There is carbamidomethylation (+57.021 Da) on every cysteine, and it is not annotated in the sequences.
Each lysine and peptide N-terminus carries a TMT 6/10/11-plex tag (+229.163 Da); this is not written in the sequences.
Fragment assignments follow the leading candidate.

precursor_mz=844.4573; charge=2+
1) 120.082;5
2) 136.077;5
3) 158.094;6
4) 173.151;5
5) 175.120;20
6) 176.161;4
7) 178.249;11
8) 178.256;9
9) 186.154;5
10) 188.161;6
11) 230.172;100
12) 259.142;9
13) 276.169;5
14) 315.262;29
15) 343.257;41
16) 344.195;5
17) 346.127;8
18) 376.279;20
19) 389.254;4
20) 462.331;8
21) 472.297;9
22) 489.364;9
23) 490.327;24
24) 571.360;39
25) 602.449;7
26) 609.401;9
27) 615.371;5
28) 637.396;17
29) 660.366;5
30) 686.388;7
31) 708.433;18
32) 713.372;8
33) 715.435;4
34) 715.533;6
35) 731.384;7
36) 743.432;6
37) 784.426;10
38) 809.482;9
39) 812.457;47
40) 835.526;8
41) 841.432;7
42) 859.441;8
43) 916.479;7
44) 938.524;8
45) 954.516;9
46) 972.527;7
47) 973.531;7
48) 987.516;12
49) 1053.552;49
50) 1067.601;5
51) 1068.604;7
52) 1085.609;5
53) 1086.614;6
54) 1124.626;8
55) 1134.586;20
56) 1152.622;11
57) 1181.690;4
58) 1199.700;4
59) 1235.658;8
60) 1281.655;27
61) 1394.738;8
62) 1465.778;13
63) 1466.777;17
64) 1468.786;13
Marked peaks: Imm-F at 120.082, y1-NH3 at 158.094, y1 at 175.120, whole tag at 230.172, y2-NH3 at 259.142, y2 at 276.169, a1 at 315.262, b1 at 343.257, int(TED) at 346.127, y3 at 389.254, a2 at 462.331, b2 at 490.327, y5-CH4SO at 571.360, a3 at 609.401, b3 at 637.396, y6-CH4SO at 686.388, b4 at 708.433, b5 at 809.482, p-CH4SO^2+ at 812.457, y8-CH4SO at 916.479, b6 at 938.524, y9-CH4SO at 987.516, b7 at 1053.552, a8 at 1124.626, y10-CH4SO at 1134.586, b8 at 1152.622, b9-CH4SO at 1235.658, b9-H2O at 1281.655, b10-H2O at 1394.738
Assignment: LFFATEDVM(ox)ITR (firm)
Molecular formula: C74[13C]4H123N16[15N]O22S
Calculated monoisotopic mass: 1686.8854 Da
Matched intensity: 68%
Bond coverage: 11 of 11
From protein: Uncharacterized protein (Dhaf_0460, B8G204)
Residues: 157-168
Neutral mass: 1686.900 Da

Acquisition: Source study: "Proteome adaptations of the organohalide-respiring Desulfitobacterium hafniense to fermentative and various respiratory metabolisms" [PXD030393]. Sample: Desulfitobacterium hafniense DCB-2. Sample details: strain: DCB-2; material: cells; extract: OFF-Gel peptide fraction; fraction: 01. The sample was digested using trypsin. Peptides were fragmented with HCD and the spectra were recorded on Orbitrap Fusion Lumos.